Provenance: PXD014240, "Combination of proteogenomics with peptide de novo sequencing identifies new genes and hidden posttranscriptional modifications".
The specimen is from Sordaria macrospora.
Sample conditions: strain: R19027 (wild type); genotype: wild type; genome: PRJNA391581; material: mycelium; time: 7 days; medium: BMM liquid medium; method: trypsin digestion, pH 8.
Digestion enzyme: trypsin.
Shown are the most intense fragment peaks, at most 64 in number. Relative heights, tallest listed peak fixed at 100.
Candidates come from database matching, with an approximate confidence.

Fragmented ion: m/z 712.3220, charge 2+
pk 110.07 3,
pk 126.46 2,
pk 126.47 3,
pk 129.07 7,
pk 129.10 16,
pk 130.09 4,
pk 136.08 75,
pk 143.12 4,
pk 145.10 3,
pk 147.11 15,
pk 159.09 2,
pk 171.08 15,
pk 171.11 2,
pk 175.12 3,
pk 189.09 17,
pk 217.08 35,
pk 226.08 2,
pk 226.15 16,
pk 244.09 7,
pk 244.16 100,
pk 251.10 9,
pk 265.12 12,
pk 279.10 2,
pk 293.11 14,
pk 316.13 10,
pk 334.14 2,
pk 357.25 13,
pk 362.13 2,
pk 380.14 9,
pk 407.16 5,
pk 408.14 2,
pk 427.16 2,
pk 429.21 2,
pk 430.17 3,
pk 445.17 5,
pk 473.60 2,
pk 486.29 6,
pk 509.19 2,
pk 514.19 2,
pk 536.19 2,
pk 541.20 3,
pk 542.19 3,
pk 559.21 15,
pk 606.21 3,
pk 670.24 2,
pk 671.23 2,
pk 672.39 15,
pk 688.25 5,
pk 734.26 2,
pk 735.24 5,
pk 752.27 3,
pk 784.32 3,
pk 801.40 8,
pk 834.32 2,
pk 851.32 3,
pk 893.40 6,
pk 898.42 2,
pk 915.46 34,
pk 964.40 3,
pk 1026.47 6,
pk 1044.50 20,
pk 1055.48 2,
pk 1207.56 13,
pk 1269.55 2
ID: TDYENEWEIPK (confidence 99%)
Precursor mass error: -0.6 ppm
Protein: Multicopper oxidase (SMACR_03042, A0A8S8ZTW7)
Protein's organism: Sordaria macrospora
Observed mass: 1422.629 Da
Cleavage: one end was not made by the enzyme
Ions assigned:
y1-H2O	129.10
y1-NH3	130.09
imm(Y)	136.08
y1	147.11
imm(W)	159.09
a2	189.09
b2	217.08
internal-EN-H2O	226.08
y2-H2O	226.15
internal-EN	244.09
y2	244.16
internal-DY-CO	251.10
internal-YE-CO	265.12
internal-DY	279.10
internal-YE	293.11
internal-EW	316.13
y3	357.25
b3-H2O	362.13
b3	380.14
internal-YEN	407.16
internal-DYE	408.14
internal-EWE-H2O	427.16
internal-WEI	429.21
internal-NEW	430.17
internal-EWE	445.17
y4	486.29
b4	509.19
internal-ENEW	559.21
b5-NH3	606.21
b6-H2O	734.26
b6	752.27
y7-NH3	898.42
y7	915.46
y8	1044.50
y9	1207.56